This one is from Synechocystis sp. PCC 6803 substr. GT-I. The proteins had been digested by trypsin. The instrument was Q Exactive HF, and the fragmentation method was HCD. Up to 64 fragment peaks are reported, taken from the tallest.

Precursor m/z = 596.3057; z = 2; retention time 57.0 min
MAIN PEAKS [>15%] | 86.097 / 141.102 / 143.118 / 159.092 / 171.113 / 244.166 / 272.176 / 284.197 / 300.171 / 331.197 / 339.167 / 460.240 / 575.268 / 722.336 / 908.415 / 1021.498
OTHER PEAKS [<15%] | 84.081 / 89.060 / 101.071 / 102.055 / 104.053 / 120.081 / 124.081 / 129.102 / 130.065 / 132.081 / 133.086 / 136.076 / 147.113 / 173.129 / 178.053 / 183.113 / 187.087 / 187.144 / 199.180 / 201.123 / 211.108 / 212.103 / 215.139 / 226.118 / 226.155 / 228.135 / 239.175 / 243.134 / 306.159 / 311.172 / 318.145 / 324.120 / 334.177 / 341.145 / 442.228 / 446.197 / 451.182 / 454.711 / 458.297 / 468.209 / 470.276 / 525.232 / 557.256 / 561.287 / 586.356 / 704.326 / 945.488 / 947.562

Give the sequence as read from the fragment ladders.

The uncharged mass of the precursor at m/z 596.3057 (2+) is 1190.597 Da.

y ladder from the C-terminus, baseline water + proton = 19.018:
y1 147.113: +128.095 = K
y2 244.166: +97.053 = P
y3 331.197: +87.031 = S
y4 460.240: +129.043 = E
y5 575.268: +115.028 = maybe D
y6 722.336: +147.068 = F
y7 908.415: +186.079 = W
y8 1021.498: +113.083 = L/I
Spacing between the final y ion and MH+: 170.11 = a gap, perhaps A + V, or G + L/I

b series, N-terminal residue first, counted from a proton (1.007):
b2 171.113: +170.106 = a gap, perhaps A + V, or G + L/I
b3 284.197: +113.084 = L/I
b4 470.276: +186.079 = W

Partial sequence: [170.106]LWF[115.028]ESPK. Read L as L or I.

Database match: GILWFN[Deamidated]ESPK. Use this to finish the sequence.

GI weighs 170.106, for the gap of 170.106.
N[Deamidated] weighs 115.027, for the gap of 115.028.
Peptide mass: 1190.597 Da (calculated).

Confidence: 99%
Ion assignments:
86.10,Imm-L/I
722.34,y6
143.12,a2
908.42,y7
171.11,b2
575.27,y5
159.09,Imm-W
460.24,y4
244.17,y2
284.20,b3
331.20,y3
272.18,internal-LW-CO
300.17,internal-LW
1021.50,y8
120.08,Imm-F
446.20,y7-NH3²⁺
129.10,y1-H2O
442.23,y4-H2O
147.11,y1
704.33,y6-H2O
226.16,y2-H2O
470.28,b4
557.26,y5-H2O
84.08,Imm-K-NH3
102.06,Imm-E
454.71,y7²⁺